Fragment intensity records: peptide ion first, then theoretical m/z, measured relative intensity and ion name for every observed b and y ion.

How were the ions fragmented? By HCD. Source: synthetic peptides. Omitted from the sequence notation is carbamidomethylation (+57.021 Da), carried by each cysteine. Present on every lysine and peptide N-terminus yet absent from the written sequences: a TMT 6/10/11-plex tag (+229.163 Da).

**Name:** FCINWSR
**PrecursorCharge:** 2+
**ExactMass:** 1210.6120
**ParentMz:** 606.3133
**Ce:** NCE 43
      Mass     I(rel) assignment
   175.119        100         y1
   262.151         19         y2
   377.239         46         b1
   448.230         16         y3
   537.269         94         b2
   562.273         15         y4
   650.353         33         b3
   675.357         10         y5
   764.396         68         b4
   835.388         19         y6
   950.476          5         b5

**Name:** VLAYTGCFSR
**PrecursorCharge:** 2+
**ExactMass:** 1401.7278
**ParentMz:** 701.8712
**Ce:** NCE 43
      Mass     I(rel) assignment
   175.119        100         y1
   262.151         14         y2
   329.239         78         b1
   409.219          6         y3
   442.323         48         b2
   513.360         54         b3
   626.271          7         y5
   676.423         28         b4
   727.319          5         y6
   777.471          6         b5
   834.492         10         b6
   890.383          3         y7
   961.420          8         y8
   994.523          4         b7
  1074.504         10         y9

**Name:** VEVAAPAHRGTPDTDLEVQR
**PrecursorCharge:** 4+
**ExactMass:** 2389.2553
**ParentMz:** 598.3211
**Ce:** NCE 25
      Mass     I(rel) assignment
   175.119          4         y1
   303.178          6         y2
   322.690          6      y5 2+
   329.239          1         b1
   402.246         20         y3
   430.727          2      y7 2+
   440.252          4     b11 3+
   458.281          8         b2
   508.590          2     y13 3+
   510.946         14     b13 3+
   531.289         33         y4
   536.767          7      y9 2+
   544.628          8     b14 3+
   557.350         28         b3
   564.620         97     y15 3+
   582.971         54     b15 3+
   588.299         15     y16 3+
   611.978          3     y17 3+
   620.665         10     b16 3+
   628.387         63         b4
   644.373         16         y5
   659.875         10     b11 2+
   663.680         12     b17 3+
   693.852          1     y12 2+
   699.424         51         b5
   759.400         10         y6
   762.382         13     y13 2+
   765.915         10     b13 2+
   797.900         13     y14 2+
   816.439          4     b14 2+
   846.427        100     y15 2+
   860.447          7         y7
   873.952         28     b15 2+
   881.945         10     y16 2+
   917.464          3     y17 2+
   930.494          4     b16 2+
   975.474          1         y8
   995.016          2     b17 2+
  1072.527          2         y9

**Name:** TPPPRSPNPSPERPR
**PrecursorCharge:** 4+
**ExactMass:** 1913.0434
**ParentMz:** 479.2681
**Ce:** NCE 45
      Mass     I(rel) assignment
   175.119         19         y1
   214.640         10      y3 2+
   272.172         24         y2
   327.688          8      y5 2+
   331.218        100         b1
   371.204          3      y6 2+
   389.742         14      b5 2+
   428.271          9         b2
   433.258         13      b6 2+
   463.916          1     y12 3+
   476.752          4      y8 2+
   481.785          2      b7 2+
   496.267          3     y13 3+
   528.618          1     y14 3+
   538.806         43      b8 2+
   557.315          2         y4
   568.794          4     y10 2+
   654.368         16         y5
   695.371          3     y12 2+
   741.400          4         y6
   743.897          5     y13 2+
   792.424          1     y14 2+
   838.453          6         y7
   952.496          1         y8
  1049.549          1         y9
  1136.581          1        y10

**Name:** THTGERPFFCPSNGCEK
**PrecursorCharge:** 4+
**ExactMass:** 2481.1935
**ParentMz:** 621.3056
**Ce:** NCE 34
      Mass     I(rel) assignment
   234.642          3      b2 2+
   285.166          3      b3 2+
   331.218          5         b1
   333.178         11      y3 2+
   376.276         65         y1
   385.875          3      b8 3+
   434.898          5      b9 3+
   456.248         10      b6 2+
   468.277          7         b2
   488.241         18     b10 3+
   505.318         74         y2
   510.753          8      y7 2+
   549.603          4     b12 3+
   578.309         15      b8 2+
   606.625         10     b14 3+
   651.843         53      b9 2+
   665.349         23         y3
   722.370         35         y4
   731.859        100     b10 2+
   823.901         16     b12 2+
   836.413         18         y5
   880.922         18     b13 2+
   909.433         12     b14 2+
  1020.498          3         y7